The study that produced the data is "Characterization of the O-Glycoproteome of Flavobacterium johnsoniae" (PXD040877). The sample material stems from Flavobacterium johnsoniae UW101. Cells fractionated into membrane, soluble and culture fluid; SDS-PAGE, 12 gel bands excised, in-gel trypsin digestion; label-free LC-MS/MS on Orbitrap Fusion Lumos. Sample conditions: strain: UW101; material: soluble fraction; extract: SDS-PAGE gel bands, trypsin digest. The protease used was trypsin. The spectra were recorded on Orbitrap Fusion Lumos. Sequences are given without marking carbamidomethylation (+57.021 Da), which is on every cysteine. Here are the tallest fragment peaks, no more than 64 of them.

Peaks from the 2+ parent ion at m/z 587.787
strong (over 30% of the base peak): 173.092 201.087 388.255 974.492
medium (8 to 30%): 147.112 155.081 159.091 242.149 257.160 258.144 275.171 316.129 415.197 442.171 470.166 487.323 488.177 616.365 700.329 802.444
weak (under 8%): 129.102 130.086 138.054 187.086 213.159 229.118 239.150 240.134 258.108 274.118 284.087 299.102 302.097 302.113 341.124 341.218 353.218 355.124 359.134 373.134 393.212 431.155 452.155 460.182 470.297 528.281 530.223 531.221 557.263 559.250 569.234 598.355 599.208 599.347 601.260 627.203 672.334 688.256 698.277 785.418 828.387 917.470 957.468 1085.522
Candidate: AEGDWEVLQK [almost certain, 99%]
PTMs: none
Chemical formula: C52H79N13O18
Bond coverage: 8 of 9
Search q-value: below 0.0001
Taxon: Flavobacterium johnsoniae
Observed mass: 1173.559 Da
Peak assignments: 129.10 y1-H2O+ | 130.09 y1-NH3+ | 147.11 y1+ | 159.09 imm. W | 173.09 a2+ | 201.09 b2+ | 213.16 internal VL | 229.12 internal EV | 242.15 internal LQ | 257.16 y2-H2O+ | 258.11 b3+ | 258.14 y2-NH3+ | 274.12 internal DW-CO | 275.17 y2+ | 284.09 internal EGD-H2O | 302.10 internal EGD | 302.11 internal DW | 316.13 internal WE | 341.22 internal VLQ | 355.12 b4-H2O+ | 359.13 internal GDW | 373.13 b4+ | 388.26 y3+ | 393.21 y6-NH3++ | 415.20 internal WEV | 431.16 internal DWE | 470.30 y4-NH3+ | 487.32 y4+ | 488.18 internal EGDW | 528.28 internal WEVL | 530.22 internal DWEV | 598.36 y5-H2O+ | 616.37 y5+ | 688.26 b6+ | 785.42 y6-NH3+ | 802.44 y6+ | 917.47 y7+ | 957.47 y8-NH3+ | 974.49 y8+ | 1085.52 y9-H2O+